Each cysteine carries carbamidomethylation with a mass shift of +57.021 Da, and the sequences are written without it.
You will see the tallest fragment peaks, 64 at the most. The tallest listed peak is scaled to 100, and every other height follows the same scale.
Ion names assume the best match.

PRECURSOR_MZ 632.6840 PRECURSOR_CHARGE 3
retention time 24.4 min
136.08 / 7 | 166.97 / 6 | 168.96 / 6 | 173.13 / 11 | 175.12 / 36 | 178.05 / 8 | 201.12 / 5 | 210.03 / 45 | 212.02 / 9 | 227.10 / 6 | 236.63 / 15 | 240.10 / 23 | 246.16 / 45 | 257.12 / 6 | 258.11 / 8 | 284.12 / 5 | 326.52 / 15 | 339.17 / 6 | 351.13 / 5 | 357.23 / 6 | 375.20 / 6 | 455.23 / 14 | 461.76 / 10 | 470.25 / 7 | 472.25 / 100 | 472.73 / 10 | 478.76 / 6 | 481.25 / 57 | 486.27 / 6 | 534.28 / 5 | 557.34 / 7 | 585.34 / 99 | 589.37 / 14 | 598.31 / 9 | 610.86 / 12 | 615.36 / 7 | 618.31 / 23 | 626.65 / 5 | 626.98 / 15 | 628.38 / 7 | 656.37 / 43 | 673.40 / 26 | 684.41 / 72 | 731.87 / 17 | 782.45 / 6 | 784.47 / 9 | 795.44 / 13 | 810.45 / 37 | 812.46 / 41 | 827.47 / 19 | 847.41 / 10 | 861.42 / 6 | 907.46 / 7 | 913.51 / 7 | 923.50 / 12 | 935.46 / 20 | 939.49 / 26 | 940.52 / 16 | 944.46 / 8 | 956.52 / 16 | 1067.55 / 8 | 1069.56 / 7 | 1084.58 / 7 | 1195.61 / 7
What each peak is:
a2: 173.13
y1: 175.12
b2: 201.12
int. PE: 227.10
y4^2: 236.63
int. EQ-H2O: 240.10
y2: 246.16
int. QQ: 257.12
int. EQ: 258.11
b3: 357.23
y3: 375.20
y4-NH3: 455.23
y8-H2O^2: 461.76
b8-NH3^2: 470.25
y4: 472.25
b8^2: 478.76
b4: 486.27
b9-NH3^2: 534.28
a5: 557.34
b5: 585.34
b10-NH3^2: 598.31
a6: 628.38
b6: 656.37
y6: 684.41
y7-NH3: 795.44
b7-NH3: 810.45
y7: 812.46
b7: 827.47
y8-NH3: 923.50
b8-NH3: 939.49
y8: 940.52
b8: 956.52
b9-NH3: 1067.55
y9: 1069.56
b9: 1084.58
b10-NH3: 1195.61
Proposed sequence: TVREVAK[Carbamyl]EQQVLPEAR - probable
Chemical formula: C80H138N26O27
Theoretical neutral mass: 1895.0225 Da
Precursor mass error: +4.1 ppm
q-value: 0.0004
Source protein: Fumarate hydratase class II (fumC, A0A0S4KRS4)
Location: 442-457
Species: Candidatus Nitrospira

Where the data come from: The material is from Candidatus Nitrospira inopinata. Digestion protease: trypsin. Precursors were fragmented using HCD; instrument: Q Exactive HF.